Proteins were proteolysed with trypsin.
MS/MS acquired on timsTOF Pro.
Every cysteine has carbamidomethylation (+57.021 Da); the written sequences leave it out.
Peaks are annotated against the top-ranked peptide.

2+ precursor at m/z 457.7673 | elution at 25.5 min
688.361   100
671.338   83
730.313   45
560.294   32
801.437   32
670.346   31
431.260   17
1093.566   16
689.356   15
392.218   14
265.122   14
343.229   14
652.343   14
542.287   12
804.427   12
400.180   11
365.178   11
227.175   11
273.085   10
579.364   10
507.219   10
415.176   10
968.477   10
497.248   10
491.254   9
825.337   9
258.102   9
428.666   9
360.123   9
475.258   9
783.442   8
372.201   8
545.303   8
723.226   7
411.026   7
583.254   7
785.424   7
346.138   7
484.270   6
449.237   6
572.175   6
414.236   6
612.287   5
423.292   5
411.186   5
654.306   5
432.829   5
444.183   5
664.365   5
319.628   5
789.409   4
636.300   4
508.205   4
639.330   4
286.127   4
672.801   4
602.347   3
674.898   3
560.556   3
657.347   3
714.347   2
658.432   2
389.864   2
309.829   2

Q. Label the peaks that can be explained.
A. y4 = 431.260; y5 = 560.294; y6 = 688.361; y7 = 801.437; b2 = 227.175; b4 = 484.270; y4-17 = 414.236; y5-18 = 542.287; y6-18 = 670.346; y6-17 = 671.338; y7-18 = 783.442; y7-18^2 = 392.218

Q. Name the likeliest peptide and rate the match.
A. LLQELGNK [fairly high, 95%]

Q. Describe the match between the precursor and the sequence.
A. That is an error of -3.5 ppm, since the calculated m/z is 457.7689.

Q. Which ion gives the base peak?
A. m/z 688.361 corresponds to y6, i.e. the last 6 residues (QELGNK), charge 1+.

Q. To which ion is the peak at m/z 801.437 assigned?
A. m/z 801.437, ion y7, the last 7 residues (LQELGNK), charge 1+.

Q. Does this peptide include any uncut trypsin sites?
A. None were missed.